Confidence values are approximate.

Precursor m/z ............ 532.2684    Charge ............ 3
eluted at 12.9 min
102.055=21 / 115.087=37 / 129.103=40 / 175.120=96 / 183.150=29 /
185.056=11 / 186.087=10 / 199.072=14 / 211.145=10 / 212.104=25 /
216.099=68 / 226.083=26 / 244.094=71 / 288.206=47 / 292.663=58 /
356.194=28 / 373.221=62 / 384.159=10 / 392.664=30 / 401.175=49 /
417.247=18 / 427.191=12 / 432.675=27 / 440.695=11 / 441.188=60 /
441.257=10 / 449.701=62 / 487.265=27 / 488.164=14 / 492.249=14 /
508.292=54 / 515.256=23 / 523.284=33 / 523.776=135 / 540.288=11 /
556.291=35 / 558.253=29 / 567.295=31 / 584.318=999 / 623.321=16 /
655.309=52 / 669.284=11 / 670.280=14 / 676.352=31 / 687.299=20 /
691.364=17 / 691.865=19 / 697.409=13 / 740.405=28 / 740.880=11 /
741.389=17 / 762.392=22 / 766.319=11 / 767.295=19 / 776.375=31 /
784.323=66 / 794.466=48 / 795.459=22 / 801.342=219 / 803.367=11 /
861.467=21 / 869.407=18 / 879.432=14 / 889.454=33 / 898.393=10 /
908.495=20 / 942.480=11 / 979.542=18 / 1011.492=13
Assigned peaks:
imm E: 102.055
y1: 175.120
int PL-CO: 183.150
int AN: 186.087
int PL: 211.145
int NP: 212.104
a2: 216.099
b2-H2O: 226.083
b2: 244.094
y5^2+: 292.663
y3-NH3: 356.194
y3: 373.221
b7-NH3^2+: 392.664
b7^2+: 401.175
b8-H2O^2+: 440.695
b8-NH3^2+: 441.188
b8^2+: 449.701
y4: 487.265
b4: 488.164
y5-NH3: 567.295
y5: 584.318
b6-H2O: 669.284
b6-NH3: 670.280
y12^2+: 676.352
b6: 687.299
y6: 697.409
y13^2+: 740.880
b7-NH3: 784.323
y7: 794.466
b7: 801.342
b8: 898.393
y8: 908.495
y9: 979.542
b9: 1011.492
Candidates:
* NEDEKANPLPNPTR | 99%
Precursor error: +5.4 ppm
Matched intensity: 71%
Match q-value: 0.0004
Residues the ladder does not order: D3-E4, P12-T13

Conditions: The sample originates from Desulfofundulus sp. TPOSR. Experimental condition: strain: TPOSR (DSM 110707); genome: GCF_011393055.1; material: cells; time: mid-exponential phase. Digestion of the proteins employed trypsin. Acquisition details: instrument Orbitrap Exploris 480, fragmentation HCD.